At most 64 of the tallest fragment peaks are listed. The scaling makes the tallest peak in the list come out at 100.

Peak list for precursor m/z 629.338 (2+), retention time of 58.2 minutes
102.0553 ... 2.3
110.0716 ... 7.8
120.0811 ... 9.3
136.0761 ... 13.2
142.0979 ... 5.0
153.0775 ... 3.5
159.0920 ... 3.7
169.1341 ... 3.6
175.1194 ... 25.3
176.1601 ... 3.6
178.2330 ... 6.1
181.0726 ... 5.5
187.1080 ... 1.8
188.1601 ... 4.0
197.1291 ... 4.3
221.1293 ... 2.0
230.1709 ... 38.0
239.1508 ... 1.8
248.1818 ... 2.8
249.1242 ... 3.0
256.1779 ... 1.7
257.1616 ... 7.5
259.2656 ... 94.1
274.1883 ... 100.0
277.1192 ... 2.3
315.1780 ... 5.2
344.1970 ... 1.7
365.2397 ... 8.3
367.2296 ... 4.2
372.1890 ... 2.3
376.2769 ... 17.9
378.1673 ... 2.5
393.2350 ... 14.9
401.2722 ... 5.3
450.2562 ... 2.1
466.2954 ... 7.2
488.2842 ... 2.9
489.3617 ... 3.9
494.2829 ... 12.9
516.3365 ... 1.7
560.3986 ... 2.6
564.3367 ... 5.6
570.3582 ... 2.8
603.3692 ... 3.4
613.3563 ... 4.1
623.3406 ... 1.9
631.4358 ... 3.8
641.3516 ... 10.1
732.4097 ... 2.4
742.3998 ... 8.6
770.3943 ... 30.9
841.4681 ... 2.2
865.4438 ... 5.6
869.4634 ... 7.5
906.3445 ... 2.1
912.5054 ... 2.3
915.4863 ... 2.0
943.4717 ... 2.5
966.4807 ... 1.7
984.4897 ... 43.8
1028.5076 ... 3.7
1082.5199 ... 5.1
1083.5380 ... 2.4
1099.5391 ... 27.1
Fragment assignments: imm(E) (102.0553); imm(F) (120.0811); imm(Y) (136.0761); y_1 (175.1194); int. TF-CO (221.1293); intact tag (230.1709); int. TF (249.1242); y_2-H2O (256.1779); y_2-NH3 (257.1616); y_2 (274.1883); int. FE (277.1192); a_1 (365.2397); y_3-NH3 (372.1890); int. TFE (378.1673); b_1 (393.2350); y_4 (488.2842); b_2 (494.2829); a_3 (613.3563); b_3-H2O (623.3406); b_3 (641.3516); a_4 (742.3998); b_4 (770.3943); a_5 (841.4681); y_7 (865.4438); b_5 (869.4634); b_6-H2O (966.4807); b_6 (984.4897)
Rank 1: (tmt)-YTFEVDVR (99%)
PTMs: a TMT 6/10/11-plex tag on the N-terminus
Monoisotopic mass: 1256.6604 Da
Cleavages seen: 7 of 7
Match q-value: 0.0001
From protein: Large ribosomal subunit protein uL23 (rplW, P42924)
Organism: Bacillus subtilis
Precursor neutral mass: 1256.661 Da
Order taken from the database: none

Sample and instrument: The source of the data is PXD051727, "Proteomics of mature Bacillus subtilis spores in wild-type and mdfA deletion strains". The origin of the sample is Bacillus subtilis PY79. Sample details: strain: PY79; material: mature spores; extract: high pH reversed-phase peptide fraction; fraction: 3. Proteins were subjected to digestion with trypsin. MS used: Orbitrap Fusion.